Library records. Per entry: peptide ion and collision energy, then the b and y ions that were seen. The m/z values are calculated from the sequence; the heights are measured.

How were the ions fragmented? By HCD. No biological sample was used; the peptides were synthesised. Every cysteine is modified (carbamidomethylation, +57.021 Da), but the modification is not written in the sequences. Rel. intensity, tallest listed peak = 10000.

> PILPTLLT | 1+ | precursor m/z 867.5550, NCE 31
{211.14, 8101} b2
{233.15, 1000} y2
{324.23, 5898} b3
{346.23, 800} y3
{421.28, 900} b4
{522.33, 3601} b5
{544.33, 10000} y5
{635.41, 5098} b6
{657.42, 2400} y6
{748.50, 2300} b7

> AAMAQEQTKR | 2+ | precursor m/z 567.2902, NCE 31
{143.08, 1000} b2
{175.12, 3000} y1
{274.12, 3799} b3
{345.16, 1500} b4
{395.21, 1300} y6 2+
{430.73, 3601} y7 2+
{473.22, 1000} b5
{496.25, 10000} y8 2+
{531.77, 3301} y9 2+
{532.32, 1400} y4
{661.36, 5601} y5
{789.42, 6602} y6
{860.46, 8198} y7
{991.50, 3101} y8

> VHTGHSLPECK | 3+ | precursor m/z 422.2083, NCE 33
{147.11, 1100} y1
{237.13, 3201} b2
{266.63, 3101} b5 2+
{267.12, 2200} y4 2+
{307.14, 8398} y2
{310.15, 2200} b6 2+
{338.18, 500} b3
{366.69, 200} b7 2+
{395.20, 400} b4
{435.71, 800} y7 2+
{436.19, 1000} y3
{464.22, 200} y8 2+
{514.75, 700} y9 2+
{532.26, 1000} b5
{533.24, 10000} y4
{583.27, 600} y10 2+
{619.29, 800} b6
{646.32, 800} y5
{732.38, 300} b7
{733.35, 1100} y6
{927.44, 100} y8

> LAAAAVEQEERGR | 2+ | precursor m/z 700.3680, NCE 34
{185.13, 9302} b2
{232.14, 3101} y2
{256.17, 10000} b3
{327.20, 6001} b4
{387.70, 4399} y6 2+
{388.24, 4199} y3
{398.24, 4399} b5
{452.22, 1000} y7 2+
{497.31, 1899} b6
{501.75, 1600} y8 2+
{517.28, 2800} y4
{537.27, 2000} y9 2+
{572.79, 3501} y10 2+
{608.31, 7202} y11 2+
{626.35, 800} b7
{643.83, 5200} y12 2+
{646.33, 700} y5
{774.39, 2800} y6
{883.45, 600} b9
{903.43, 2700} y7
{1002.50, 2100} y8
{1073.53, 2300} y9
{1144.57, 1100} y10
{1168.60, 1300} b11
{1215.61, 1000} y11
{1225.62, 1100} b12

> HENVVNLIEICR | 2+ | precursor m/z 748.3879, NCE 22
{175.12, 700} y1
{267.11, 10000} b2
{335.15, 1300} y2
{381.15, 1600} b3
{448.23, 1500} y3
{480.22, 5400} b4
{577.28, 3101} y4
{579.29, 3799} b5
{679.86, 900} y11 2+
{690.36, 2600} y5
{693.33, 1100} b6
{803.44, 1300} y6
{806.42, 1500} b7
{917.49, 4900} y7
{919.50, 2000} b8
{1016.56, 5000} y8
{1048.54, 1200} b9
{1115.62, 1700} y9
{1161.63, 800} b10
{1229.67, 8398} y10
{1321.66, 300} b11
{1358.71, 3201} y11

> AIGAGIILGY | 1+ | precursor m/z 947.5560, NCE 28
{239.10, 200} y2
{242.15, 500} b3
{313.19, 500} b4
{352.19, 500} y3
{370.21, 3799} b5
{465.27, 1600} y4
{483.29, 10000} b6
{578.35, 1700} y5
{596.38, 7900} b7
{635.38, 400} y6
{709.46, 1899} b8
{763.43, 600} y8
{766.48, 700} b9

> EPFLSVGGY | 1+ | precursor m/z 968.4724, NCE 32
{182.08, 4285} y1
{227.10, 3264} b2
{239.10, 3469} y2
{296.12, 8164} y3
{374.17, 10000} b3
{395.19, 4285} y4
{482.22, 2449} y5
{487.26, 7144} b4
{574.29, 6328} b5
{595.31, 1837} y6
{673.36, 2245} b6
{730.38, 1021} b7
{839.43, 1428} y8

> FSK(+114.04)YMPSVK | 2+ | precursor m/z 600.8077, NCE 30
{147.11, 3401} y1
{235.11, 1200} b2
{246.18, 1100} y2
{333.21, 1000} y3
{430.27, 10000} y4
{477.25, 1600} b3
{483.76, 3899} y7 2+
{527.27, 3899} y8 2+
{561.31, 3799} y5
{640.31, 1000} b4
{724.37, 9302} y6
{771.35, 1600} b5
{955.43, 300} b7
{966.51, 2800} y7
{1053.54, 2400} y8

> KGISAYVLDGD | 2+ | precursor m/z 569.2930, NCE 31
{134.04, 3601} y1
{191.07, 6499} y2
{299.21, 700} b3
{306.09, 2500} y3
{360.21, 300} b7 2+
{386.24, 500} b4
{419.18, 1000} y4
{457.28, 1400} b5
{518.25, 400} y5
{620.34, 4600} b6
{719.41, 10000} b7
{832.49, 4099} b8
{947.52, 4099} b9
{1004.54, 300} b10

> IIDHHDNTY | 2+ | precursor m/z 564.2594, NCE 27
{182.08, 2600} y1
{227.18, 3000} b2
{283.13, 3799} y2
{342.20, 800} b3
{366.18, 300} b6 2+
{397.17, 300} y3
{423.20, 6602} b7 2+
{473.72, 10000} b8 2+
{479.26, 600} b4
{507.72, 2400} y8 2+
{616.32, 1000} b5
{649.26, 1600} y5
{731.35, 1899} b6
{786.32, 1600} y6
{845.39, 3401} b7
{901.34, 8101} y7
{946.44, 1300} b8
{1014.43, 2000} y8

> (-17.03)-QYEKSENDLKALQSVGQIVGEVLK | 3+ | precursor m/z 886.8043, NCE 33
{147.11, 2700} y1
{260.20, 3501} y2
{275.10, 800} b2
{359.27, 1801} y3
{404.15, 400} b3
{488.31, 700} y4
{532.24, 1000} b4
{545.33, 4900} y5
{619.27, 1400} b5
{628.86, 300} y12 2+
{644.40, 4299} y6
{645.30, 4099} b11 2+
{701.85, 1801} b12 2+
{748.31, 1500} b6
{757.48, 2300} y7
{765.88, 1100} b13 2+
{784.97, 1000} y15 2+
{809.39, 700} b14 2+
{841.51, 1500} y16 2+
{858.93, 900} b15 2+
{862.36, 1200} b7
{885.54, 1600} y8
{942.56, 10000} y9
{951.47, 1899} b17 2+
{956.05, 600} y18 2+
{977.38, 3701} b8
{1008.01, 1000} b18 2+
{1020.57, 600} y19 2+
{1041.63, 2700} y10
{1064.09, 2300} y20 2+
{1090.47, 2800} b9
{1128.66, 6401} y11
{1150.57, 700} b21 2+
{1256.72, 2500} y12
{1289.60, 700} b11
{1369.80, 1500} y13
{1402.68, 800} b12
{1440.84, 1600} y14
{1530.74, 200} b13